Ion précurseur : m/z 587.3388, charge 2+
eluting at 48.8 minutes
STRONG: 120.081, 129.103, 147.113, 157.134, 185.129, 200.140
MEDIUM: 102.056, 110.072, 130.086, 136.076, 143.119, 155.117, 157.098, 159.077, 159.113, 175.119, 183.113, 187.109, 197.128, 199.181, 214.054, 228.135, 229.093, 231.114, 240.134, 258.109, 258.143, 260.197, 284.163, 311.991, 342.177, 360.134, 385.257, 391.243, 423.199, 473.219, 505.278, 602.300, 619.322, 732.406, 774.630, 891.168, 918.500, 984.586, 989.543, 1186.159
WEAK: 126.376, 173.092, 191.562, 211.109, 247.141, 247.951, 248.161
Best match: IAASVLNNMLK (0.99)
Modified residues: none
Molecular formula: C51H92N14O15S
Theoretical neutral mass: 1172.6587 Da
Mass error: +3.7 ppm
Backbone bonds with an ion: 7 of 10
Source protein: diguanylate cyclase (TPE_0509, S5ZSE2)
Order not fixed by the main ion series: I1-A2, S4-V5, N8-M9
Fragment annotation:
129.103: y1-H2O
130.086: y1-NH3
147.113: y1
157.134: a2
159.077: internal AS
159.113: internal SV-CO
185.129: b2
187.109: internal SV
200.140: internal LN-CO
228.135: internal LN
229.093: internal NN
240.134: internal ASV-H2O
258.143: internal ASV
260.197: y2
342.177: internal LNN
360.134: internal NNM
473.219: internal LNNM
505.278: y4
602.300: y5-NH3
619.322: y5
732.406: y6
918.500: y8
989.543: y9

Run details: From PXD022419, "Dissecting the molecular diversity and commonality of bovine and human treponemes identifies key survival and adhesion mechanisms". Experimental condition: organism: Treponema pedis; material: cell pellet. Protease for the digest: trypsin. Which instrument? Q Exactive.